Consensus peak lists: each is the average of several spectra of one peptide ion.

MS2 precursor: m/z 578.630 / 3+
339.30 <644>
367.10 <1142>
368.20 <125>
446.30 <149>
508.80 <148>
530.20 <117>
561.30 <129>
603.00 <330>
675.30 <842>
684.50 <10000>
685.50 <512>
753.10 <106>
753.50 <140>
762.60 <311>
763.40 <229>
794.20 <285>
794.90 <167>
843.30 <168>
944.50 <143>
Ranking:
* E[-18.0106]VGVYEALKDDSWLK	99%
Elemental formula: C80H120N18O25; Theoretical neutral mass: 1732.8672 Da; Bond coverage: 4 of 14; Protein match: Malate dehydrogenase, cytoplasmic (Mdh1, O88989); Position in protein: 206-220
Fragment ions: 603.00 -> y10²⁺; 684.50 -> y11²⁺; 762.60 -> y13²⁺; 367.10 -> b4; 794.20 -> b14²⁺; 675.30 -> y11-H2O²⁺; 339.30 -> a4; 368.20 -> b4+i

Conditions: The biological material was derived from Rattus norvegicus. The data were collected using CID fragmentation. The fragment scans are low resolution (about ±0.5 m/z).